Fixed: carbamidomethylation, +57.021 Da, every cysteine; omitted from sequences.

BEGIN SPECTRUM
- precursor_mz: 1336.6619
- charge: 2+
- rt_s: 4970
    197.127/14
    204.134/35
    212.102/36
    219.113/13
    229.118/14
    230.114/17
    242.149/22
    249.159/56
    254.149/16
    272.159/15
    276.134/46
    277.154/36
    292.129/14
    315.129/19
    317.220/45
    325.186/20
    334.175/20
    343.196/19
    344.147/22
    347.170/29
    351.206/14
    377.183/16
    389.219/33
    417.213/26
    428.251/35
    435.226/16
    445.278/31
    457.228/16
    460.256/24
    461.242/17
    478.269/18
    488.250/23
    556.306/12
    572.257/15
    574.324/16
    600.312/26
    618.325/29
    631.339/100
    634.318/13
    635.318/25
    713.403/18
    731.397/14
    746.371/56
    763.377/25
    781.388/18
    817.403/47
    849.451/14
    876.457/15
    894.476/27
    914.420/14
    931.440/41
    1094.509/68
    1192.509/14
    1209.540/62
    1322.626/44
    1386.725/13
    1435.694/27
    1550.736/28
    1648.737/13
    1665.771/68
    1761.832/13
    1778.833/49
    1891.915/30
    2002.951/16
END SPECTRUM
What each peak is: 204.134 (y2 +GK), 317.220 (y3 +L), 445.278 (y4 +Q), 574.324 (y5 +E), 631.339 (y6 +G), 746.371 (y7 +D), 817.403 (y8 +A), 931.440 (y9 +N), 1094.509 (y10 +Y), 1209.540 (y11 +D), 1322.626 (y12 +L), 1435.694 (y13 +L), 1550.736 (y14 +D), 1665.771 (y15 +D), 1778.833 (y16 +I), 1891.915 (y17 +L), 277.154 (b2 +YL), 334.175 (b3 +G), 435.226 (b4 +T), 781.388 (b7 +AFQ), 894.476 (b8 +L), 428.251 (y4-NH3), 556.306 (y5-H2O), 914.420 (y9-NH3), 1192.509 (y11-NH3), 1648.737 (y15-NH3), 1761.832 (y16-NH3), 2002.951 (y18-NH3), 417.213 (b4-H2O), 488.250 (b5-H2O), 635.318 (b6-H2O), 763.377 (b7-H2O), 876.457 (b8-H2O), 249.159 (a2), 212.102 (int GTA-H2O), 219.113 (int AF), 229.118 (int ID), 230.114 (int GTA), 242.149 (int QL), 254.149 (int LGT-H2O), 272.159 (int LGT), 276.134 (int FQ), 315.129 (int GEQ), 343.196 (int LGTA), 344.147 (int IDD), 347.170 (int AFQ), 377.183 (int GTAF), 389.219 (int FQL), 457.228 (int LIDD), 460.256 (int AFQL)
Hits:
1. YLGTAFQLIDDLLDYNADGEQLGK [99%]
Mods: none | Elemental formula: C120H182N28O41 | Calculated mass: 2671.3017 Da | Error: +2.8 ppm | Backbone bonds with an ion: 19 of 23 | Source protein: Octaprenyl diphosphate synthase (ispB, P0AD57) | Residues: 202-225 | Organism: Escherichia coli | Measured neutral mass: 2671.309 Da | Residues whose order the peaks leave open: Y1-L2, A5-Q7, G23-K24

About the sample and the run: The sample comes from Escherichia coli. The sample was digested using trypsin. Run on Q Exactive, fragmented with HCD.